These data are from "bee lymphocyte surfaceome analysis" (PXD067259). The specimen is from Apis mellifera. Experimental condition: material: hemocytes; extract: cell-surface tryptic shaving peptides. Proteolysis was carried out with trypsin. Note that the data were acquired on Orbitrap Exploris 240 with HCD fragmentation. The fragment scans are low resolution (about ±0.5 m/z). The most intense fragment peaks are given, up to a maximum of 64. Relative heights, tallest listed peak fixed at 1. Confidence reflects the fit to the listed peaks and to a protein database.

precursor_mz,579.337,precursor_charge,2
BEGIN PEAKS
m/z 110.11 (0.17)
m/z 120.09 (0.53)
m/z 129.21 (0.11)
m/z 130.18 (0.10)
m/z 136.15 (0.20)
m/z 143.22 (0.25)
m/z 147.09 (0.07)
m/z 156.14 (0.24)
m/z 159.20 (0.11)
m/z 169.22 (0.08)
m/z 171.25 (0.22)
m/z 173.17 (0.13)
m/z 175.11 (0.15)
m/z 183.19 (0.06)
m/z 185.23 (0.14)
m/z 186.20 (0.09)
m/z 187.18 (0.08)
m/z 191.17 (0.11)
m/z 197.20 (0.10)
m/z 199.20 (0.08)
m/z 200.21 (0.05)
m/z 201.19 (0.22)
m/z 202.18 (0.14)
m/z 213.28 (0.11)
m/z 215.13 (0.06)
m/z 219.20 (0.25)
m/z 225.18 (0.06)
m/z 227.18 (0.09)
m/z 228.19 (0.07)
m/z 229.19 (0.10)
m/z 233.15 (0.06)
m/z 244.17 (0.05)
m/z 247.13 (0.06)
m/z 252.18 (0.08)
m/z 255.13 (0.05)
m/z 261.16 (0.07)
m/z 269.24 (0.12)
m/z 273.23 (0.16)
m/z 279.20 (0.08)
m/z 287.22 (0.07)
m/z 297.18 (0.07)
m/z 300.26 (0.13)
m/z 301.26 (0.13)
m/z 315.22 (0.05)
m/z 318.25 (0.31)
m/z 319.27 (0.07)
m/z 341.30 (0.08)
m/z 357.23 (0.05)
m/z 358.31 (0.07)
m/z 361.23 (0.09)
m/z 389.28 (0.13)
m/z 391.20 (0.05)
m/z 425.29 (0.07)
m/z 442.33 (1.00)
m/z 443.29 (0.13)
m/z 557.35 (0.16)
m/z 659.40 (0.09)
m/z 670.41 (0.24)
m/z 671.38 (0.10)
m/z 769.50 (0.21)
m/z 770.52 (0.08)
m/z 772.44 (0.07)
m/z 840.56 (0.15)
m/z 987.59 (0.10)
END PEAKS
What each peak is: 120.09 imm(F), 143.22 a2, 171.25 b2, 175.11 y1, 229.19 y2-NH3, 279.20 y5²⁺, 300.26 b3-H2O, 318.25 b3, 361.23 a4, 389.28 b4, 425.29 y4-NH3, 442.33 y4, 443.29 y4 M+1, 557.35 y5, 670.41 y6, 671.38 y6 M+1, 769.50 y7, 770.52 y7 M+1, 840.56 y8, 987.59 y9
Proposed sequence: AVFAVLDPVAR
Confidence: 0.99
Alternative assignments: none in contention
PTMs: none
Share of listed intensity explained: 49%
Source protein: T-complex protein 1 subunit epsilon (409825, A0A7M7R401)
Protein positions: 193-203
Protein's organism: Apis mellifera
Peptide ends: one end was not made by the enzyme